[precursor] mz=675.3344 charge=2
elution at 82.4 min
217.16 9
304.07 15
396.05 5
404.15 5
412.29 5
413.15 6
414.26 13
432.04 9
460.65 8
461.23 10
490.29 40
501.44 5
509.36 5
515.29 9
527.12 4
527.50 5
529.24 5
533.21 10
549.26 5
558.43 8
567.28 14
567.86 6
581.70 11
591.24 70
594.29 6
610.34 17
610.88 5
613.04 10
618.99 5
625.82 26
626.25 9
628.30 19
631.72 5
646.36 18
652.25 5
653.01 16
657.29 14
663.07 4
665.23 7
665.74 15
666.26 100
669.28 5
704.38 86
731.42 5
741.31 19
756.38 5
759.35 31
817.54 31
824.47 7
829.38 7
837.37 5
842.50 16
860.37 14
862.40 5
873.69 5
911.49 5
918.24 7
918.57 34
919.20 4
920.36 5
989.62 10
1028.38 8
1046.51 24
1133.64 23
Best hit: SESGATLLTWER - secure
Calculated mass: 1348.6623 Da | Precursor mass error: -6.0 ppm | Taxon: Prymnesium parvum | Order not shown by the fragments: S1-E2, S3-G4, W10-R12
Marked peaks:
ion	m/z
b2	217.16
b3 or y2	304.07
a5	404.15
b5-H2O	414.26
b5	432.04
y3	490.29
b6	533.21
y10(2+)	567.28
y4	591.24
b7-H2O	628.30
b7	646.36
prec-H2O(2+)	666.26
y5	704.38
a8	731.42
b8-H2O	741.31
b8	759.35
y6	817.54
b9-H2O	842.50
b9	860.37
y7	918.57
y8	989.62
b10 or y9	1046.51
y10	1133.64

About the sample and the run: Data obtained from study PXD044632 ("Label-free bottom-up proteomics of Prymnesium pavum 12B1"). Organism(s): Prymnesium parvum. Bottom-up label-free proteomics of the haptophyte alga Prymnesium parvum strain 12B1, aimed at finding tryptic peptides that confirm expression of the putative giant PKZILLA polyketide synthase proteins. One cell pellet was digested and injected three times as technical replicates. Conditions of this sample: strain: 12B1; material: lyophilized cell pellet; extract: tryptic peptides (urea/SDS lysate). Digest: trypsin. The instrument in this experiment was Orbitrap Fusion; ions were fragmented by CID. Low-resolution MS/MS; allow 0.5 m/z on fragment masses.